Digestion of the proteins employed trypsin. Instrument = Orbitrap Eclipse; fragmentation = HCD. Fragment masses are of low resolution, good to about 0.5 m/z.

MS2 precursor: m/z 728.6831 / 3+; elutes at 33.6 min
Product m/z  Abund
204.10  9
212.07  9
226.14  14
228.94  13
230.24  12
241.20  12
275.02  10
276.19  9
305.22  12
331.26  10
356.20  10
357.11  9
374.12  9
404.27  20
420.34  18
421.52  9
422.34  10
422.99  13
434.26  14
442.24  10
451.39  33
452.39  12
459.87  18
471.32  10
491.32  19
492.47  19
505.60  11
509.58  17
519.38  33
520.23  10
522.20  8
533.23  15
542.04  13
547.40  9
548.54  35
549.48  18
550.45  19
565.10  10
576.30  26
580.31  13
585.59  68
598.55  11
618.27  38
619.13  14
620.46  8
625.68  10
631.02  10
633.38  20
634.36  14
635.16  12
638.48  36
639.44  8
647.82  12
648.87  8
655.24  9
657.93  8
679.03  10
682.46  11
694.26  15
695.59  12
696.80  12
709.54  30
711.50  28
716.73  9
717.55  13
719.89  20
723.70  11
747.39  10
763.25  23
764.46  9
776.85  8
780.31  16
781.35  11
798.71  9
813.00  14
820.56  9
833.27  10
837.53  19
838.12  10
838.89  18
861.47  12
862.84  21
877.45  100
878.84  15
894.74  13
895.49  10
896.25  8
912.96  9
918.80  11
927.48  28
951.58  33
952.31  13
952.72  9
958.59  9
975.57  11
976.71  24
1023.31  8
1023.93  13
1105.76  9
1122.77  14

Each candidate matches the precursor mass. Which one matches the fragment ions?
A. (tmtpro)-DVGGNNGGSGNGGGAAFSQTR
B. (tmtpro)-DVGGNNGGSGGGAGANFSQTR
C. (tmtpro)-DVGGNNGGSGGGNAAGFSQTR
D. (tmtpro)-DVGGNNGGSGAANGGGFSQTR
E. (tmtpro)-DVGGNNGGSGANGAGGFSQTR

The answer is A. Matched fragment ions of the b and y series: 20 for A, 16 for B, 18 for C, 16 for D and 16 for E.

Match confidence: very strong, 99%
Explained peaks:
- y2+, 276.19
- y3+, 404.27
- b1+, 420.34
- y4+, 491.32
- b2+, 519.38
- b2+ 13C, 520.23
- a3+, 548.54
- b4+, 633.38
- y5+, 638.48
- y5+ 13C, 639.44
- y6+, 709.54
- b5+, 747.39
- y8+, 837.53
- b6+, 861.47
- y9-NH3+, 877.45
- y10+, 951.58
- b8+, 975.57